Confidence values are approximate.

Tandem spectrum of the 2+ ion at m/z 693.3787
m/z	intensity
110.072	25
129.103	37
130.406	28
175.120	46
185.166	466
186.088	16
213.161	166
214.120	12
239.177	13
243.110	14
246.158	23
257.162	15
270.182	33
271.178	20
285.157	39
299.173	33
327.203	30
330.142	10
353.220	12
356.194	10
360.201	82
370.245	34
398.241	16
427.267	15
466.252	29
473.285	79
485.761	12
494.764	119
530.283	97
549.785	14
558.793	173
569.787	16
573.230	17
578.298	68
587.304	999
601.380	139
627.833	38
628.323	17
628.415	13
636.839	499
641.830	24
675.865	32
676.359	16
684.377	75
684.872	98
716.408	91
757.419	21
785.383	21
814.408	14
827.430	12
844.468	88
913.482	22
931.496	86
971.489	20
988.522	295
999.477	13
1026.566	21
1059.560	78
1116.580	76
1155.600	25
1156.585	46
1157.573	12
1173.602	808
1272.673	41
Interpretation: IVGGAGSQDKINAR
Confidence: 99%
Elemental formula: C57H100N20O20
Monoisotopic mass: 1384.7423 Da
Precursor mass error: +0.4 ppm
Intensity explained: 93%
Bond coverage: 13 of 13
Precursor neutral mass: 1384.743 Da
Cleavage: one end was not made by the enzyme
Peak identities:
175.120  y(1)
246.158  y(2)
360.201  y(3)
473.285  y(4)
601.380  y(5)
716.408  y(6)
844.468  y(7)
931.496  y(8)
466.252  y(8)++
988.522  y(9)
494.764  y(9)++
1059.560  y(10)
530.283  y(10)++
1116.580  y(11)
558.793  y(11)++
1173.602  y(12)
587.304  y(12)++
1272.673  y(13)
636.839  y(13)++
213.161  b(2)
270.182  b(3)
327.203  b(4)
398.241  b(5)
785.383  b(9)
913.482  b(10)
1026.566  b(11)
971.489  y(9)-NH3
485.761  y(9)-H2O++
549.785  y(11)-H2O++
1155.600  y(12)-H2O
1156.585  y(12)-NH3
578.298  y(12)-H2O++
627.833  y(13)-H2O++
628.323  y(13)-NH3++
185.166  a(2)
370.245  a(5)
684.377  precursor-H2O++
684.872  precursor-NH3++
186.088  int(NA)
214.120  int(VGG)
243.110  int(GGAG)
285.157  int(VGGA)
299.173  int(INA)
427.267  int(KINA)

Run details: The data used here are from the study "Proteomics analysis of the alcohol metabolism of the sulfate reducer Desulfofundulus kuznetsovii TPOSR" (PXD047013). The biological material was derived from Desulfofundulus sp. TPOSR. The sample: strain: TPOSR (DSM 110707); genome: GCF_011393055.1; material: cells; treatment: lactate (20 mM) as electron donor; time: mid-exponential phase. Protease for the digest: trypsin. For these measurements the instrument was Orbitrap Exploris 480 and fragmentation was done by HCD.